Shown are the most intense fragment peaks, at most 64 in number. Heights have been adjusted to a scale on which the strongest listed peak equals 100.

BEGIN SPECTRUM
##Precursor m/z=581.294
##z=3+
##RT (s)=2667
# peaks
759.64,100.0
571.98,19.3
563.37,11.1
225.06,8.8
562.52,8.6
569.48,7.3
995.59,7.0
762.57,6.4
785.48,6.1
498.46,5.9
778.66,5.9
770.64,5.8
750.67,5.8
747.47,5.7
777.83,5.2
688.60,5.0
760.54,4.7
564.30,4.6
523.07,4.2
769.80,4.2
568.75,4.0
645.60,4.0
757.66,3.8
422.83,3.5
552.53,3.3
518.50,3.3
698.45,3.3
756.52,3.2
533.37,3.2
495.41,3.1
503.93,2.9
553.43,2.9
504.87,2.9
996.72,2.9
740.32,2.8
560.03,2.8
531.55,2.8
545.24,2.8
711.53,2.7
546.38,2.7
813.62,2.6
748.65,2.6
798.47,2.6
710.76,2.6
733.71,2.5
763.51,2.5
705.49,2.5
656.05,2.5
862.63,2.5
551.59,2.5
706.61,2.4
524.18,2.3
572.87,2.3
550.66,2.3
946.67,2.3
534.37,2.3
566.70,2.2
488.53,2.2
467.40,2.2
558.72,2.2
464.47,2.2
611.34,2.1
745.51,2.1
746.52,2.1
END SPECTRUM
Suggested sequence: SHPMFFPLSEHTIAK (99%)
Elemental formula: C81H120N20O21S
Theoretical neutral mass: 1740.8658 Da
Cleavages seen: 6 of 14
Precursor neutral mass: 1740.860 Da
Peptide ends: one end was not made by the enzyme
Stretches of unproven order: S1-H2, P3-F5, P7-L8, H11-K15
Assignments: y5 = 569.48, y6 = 698.45, y7 = 785.48, y9 = 995.59, y10²⁺ = 571.98, y13²⁺ = 759.64, b2 = 225.06, b6 = 747.47, b6 iso1 = 748.65, y9 iso1 = 996.72

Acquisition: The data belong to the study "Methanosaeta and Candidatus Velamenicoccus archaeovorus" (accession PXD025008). Sample conditions: run type: fraction series; organism: Methanosaeta and Candidatus Velamenicoccus archaeovorus (enrichment culture); material: cells; medium: methanogenic medium with limonene as carbon source; fraction: gel slice 10. Protein cleavage by trypsin. Acquisition details: instrument LTQ Orbitrap Velos, fragmentation CID. Fragments were measured at unit resolution, so match them within 0.5 m/z.